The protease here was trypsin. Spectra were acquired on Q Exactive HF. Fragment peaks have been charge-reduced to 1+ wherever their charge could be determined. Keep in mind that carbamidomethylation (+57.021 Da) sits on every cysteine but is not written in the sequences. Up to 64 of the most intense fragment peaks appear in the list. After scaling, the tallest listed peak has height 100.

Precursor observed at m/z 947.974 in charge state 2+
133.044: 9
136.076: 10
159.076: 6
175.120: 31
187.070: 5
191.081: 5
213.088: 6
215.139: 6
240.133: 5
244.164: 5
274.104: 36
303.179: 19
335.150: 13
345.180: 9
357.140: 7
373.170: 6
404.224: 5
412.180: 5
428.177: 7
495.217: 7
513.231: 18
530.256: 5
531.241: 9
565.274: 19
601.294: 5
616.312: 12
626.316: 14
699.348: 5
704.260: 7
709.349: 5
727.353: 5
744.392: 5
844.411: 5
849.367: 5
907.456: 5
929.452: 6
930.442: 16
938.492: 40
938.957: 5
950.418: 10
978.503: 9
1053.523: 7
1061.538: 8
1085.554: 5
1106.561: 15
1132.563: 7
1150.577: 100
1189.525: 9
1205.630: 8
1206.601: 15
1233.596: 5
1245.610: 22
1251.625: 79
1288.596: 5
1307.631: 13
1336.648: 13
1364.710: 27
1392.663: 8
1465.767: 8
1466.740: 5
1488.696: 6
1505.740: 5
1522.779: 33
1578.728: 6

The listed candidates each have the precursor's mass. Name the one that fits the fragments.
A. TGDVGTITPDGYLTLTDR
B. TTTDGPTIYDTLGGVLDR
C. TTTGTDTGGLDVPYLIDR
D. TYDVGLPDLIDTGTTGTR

A, TGDVGTITPDGYLTLTDR.

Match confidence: confident
Labelled peaks: y10 = 1150.577, y11 = 1251.625, y8 = 938.492, b3 = 274.104, y14 = 1522.779, y1 = 175.120, y12 = 1364.710, b6-H2O = 513.231, y11 2+ = 626.316, Imm-Y = 136.076, b6 = 531.241, a4 = 345.180, y13 = 1465.767, y10-H2O = 1132.563, y9 = 1053.523, b2 = 159.076, int(TI) = 215.139, b4 = 373.170, int(PD) = 213.088, b5-H2O = 412.180, y14-NH3 = 1505.740